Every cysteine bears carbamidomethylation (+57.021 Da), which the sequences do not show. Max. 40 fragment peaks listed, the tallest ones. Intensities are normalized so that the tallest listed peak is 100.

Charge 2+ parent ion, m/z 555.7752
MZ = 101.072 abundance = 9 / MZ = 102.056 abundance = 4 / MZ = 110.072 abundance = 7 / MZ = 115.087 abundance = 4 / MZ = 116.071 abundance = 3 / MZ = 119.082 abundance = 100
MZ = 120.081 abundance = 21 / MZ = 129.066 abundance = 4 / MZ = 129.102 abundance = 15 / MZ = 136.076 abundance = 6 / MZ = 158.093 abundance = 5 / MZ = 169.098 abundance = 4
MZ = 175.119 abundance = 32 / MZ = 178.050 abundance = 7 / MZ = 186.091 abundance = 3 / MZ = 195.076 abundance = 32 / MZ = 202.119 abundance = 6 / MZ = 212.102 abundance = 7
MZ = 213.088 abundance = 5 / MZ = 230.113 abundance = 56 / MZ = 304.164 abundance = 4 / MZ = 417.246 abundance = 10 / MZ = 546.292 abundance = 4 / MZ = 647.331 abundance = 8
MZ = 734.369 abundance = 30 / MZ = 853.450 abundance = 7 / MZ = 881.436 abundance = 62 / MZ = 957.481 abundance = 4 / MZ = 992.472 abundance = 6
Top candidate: TQFSTELER
Reliability: 0.99
Next best: n/a
Error: +0.5 ppm
Bonds covered: 7 of 8
Residues whose order the peaks leave open: T1-Q2
Fragment matches: imm(Q) 101.072, imm(E) 102.056, imm(F) 120.081, y1-NH3 158.093, y1 175.119, a2 202.119, b2-H2O 212.102, b2-NH3 213.088, b2 230.113, y2 304.164, y3 417.246, y4 546.292, y5 647.331, y6 734.369, y7 881.436, y8-NH3 992.472

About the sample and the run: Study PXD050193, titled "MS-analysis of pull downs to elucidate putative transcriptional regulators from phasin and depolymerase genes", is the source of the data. Derived from Cupriavidus necator H16. Experimental condition: strain: Re2058/pCB113 (derived from H16); material: promoter pull-down eluate from crude protein extract; medium: mineral salts medium with canola oil and urea; treatment: promoter DNA pull-down. The proteins had been digested by trypsin. Mass spectrometer: Q Exactive HF. Processing: isotope clusters collapsed and converted to charge 1; other peaks left as measured.